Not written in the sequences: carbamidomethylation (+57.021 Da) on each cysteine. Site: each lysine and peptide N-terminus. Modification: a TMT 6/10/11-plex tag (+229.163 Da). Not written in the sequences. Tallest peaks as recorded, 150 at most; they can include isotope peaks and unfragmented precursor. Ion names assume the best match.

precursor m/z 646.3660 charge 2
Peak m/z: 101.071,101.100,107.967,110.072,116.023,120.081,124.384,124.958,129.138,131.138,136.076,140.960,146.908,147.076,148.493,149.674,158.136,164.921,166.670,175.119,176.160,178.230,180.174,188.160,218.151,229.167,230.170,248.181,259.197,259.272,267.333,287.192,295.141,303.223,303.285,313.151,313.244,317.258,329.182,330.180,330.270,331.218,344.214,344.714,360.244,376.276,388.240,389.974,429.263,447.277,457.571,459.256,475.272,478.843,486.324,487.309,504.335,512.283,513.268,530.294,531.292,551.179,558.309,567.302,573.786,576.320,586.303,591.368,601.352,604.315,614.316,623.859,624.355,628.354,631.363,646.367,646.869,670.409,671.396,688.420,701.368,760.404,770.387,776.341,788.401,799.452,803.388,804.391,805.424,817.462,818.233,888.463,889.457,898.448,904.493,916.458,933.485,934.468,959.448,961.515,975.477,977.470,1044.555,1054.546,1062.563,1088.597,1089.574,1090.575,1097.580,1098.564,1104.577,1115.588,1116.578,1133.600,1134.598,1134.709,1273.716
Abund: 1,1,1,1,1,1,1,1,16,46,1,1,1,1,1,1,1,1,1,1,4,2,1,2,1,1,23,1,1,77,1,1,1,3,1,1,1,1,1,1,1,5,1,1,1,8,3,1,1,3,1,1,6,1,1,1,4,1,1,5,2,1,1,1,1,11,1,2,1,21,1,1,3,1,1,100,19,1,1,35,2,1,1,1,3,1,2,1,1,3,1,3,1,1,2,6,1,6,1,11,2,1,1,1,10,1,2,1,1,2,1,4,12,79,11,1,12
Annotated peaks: y1 +K at 376.276, y2 +Q at 504.335, y3 +S at 591.368, y4 +P at 688.420, y4^2 at 344.714, y5 +E at 817.462, y6 +S at 904.493, y7 +G at 961.515, b1 +T at 331.218, b2 +G at 388.240, b3 +S at 475.272, b4 +E at 604.315, b5 +P at 701.368, b6 +S at 788.401, b7 +Q at 916.458, y2-H2O at 486.324, y2-NH3 at 487.309, y4-H2O at 670.409, y4-NH3 at 671.396, y5-H2O at 799.452, b4-H2O at 586.303, b6-H2O at 770.387, b7-H2O at 898.448, a1 at 303.223, a2 at 360.244, a3 at 447.277, a4 at 576.320, a6 at 760.404, a7 at 888.463, parent^2 at 646.367, int PSQ-H2O at 295.141, int PSQ at 313.151, Q immonium at 101.071, whole tag at 230.170, reporter at 129.138, reporter at 131.138, parent^2 M+1 at 646.869
Interpretation: TGSEPSQK [firm, 99%]
Bonds covered: 7 of 7; From protein: Spore coat protein F-like protein YhcQ (yhcQ, P54601); Organism: Bacillus subtilis; Observed mass: 1290.717 Da

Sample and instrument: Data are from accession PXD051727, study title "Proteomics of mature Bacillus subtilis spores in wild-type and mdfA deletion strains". This sample is of Bacillus subtilis PY79 origin. Conditions of this sample: strain: PY79; material: mature spores; extract: high pH reversed-phase peptide fraction; fraction: 2. Digestion protease: trypsin. What were the spectra measured on? Orbitrap Fusion.